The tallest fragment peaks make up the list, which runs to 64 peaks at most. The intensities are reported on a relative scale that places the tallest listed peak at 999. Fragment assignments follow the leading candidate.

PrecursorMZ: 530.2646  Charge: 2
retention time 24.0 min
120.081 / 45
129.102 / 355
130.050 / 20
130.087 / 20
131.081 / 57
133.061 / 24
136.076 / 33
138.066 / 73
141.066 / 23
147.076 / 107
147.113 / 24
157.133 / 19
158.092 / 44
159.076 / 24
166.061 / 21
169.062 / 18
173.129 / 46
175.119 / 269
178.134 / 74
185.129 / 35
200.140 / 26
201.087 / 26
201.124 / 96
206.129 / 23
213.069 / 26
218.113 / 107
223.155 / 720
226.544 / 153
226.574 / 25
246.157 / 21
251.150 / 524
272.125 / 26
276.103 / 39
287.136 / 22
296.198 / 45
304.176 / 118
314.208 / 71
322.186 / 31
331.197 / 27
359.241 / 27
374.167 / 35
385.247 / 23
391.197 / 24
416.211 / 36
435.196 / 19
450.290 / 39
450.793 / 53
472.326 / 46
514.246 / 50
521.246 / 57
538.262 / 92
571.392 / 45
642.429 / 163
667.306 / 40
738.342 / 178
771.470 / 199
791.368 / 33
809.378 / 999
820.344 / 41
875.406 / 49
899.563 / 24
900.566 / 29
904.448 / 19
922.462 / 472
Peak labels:
m/z 175.119: y1
m/z 391.197: y3
m/z 538.262: y4
m/z 667.306: y5
m/z 738.342: y6
m/z 809.378: y7
m/z 922.462: y8
m/z 251.150: b2
m/z 322.186: b3
m/z 158.092: y1-NH3
m/z 287.136: y2-NH3
m/z 374.167: y3-NH3
m/z 791.368: y7-H2O
m/z 904.448: y8-H2O
m/z 304.176: b3-H2O
m/z 223.155: a2
m/z 157.133: int. LA-CO
m/z 185.129: int. LA
m/z 201.087: int. AE
m/z 272.125: int. AAE
m/z 120.081: F immonium
First choice: HLAAEFSER, probability 99%
Modifications: none; Elemental formula: C46H70N14O15; Precursor mass error: +0.1 ppm; Explained intensity: 60%; Backbone bonds with an ion: 7 of 8; From protein: Nitroreductase (CBS1_09645, A0ABX5QU80); Residues: 305-313; Precursor neutral mass: 1058.515 Da; Order not shown by the fragments: S7-E8

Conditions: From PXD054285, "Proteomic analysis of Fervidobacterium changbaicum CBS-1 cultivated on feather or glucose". Species sampled: Fervidobacterium changbaicum. The sample: strain: CBS-1; genome: CP026721. The protein sample was treated with trypsin for digestion. Tandem mass spectra were obtained on Orbitrap Exploris 480.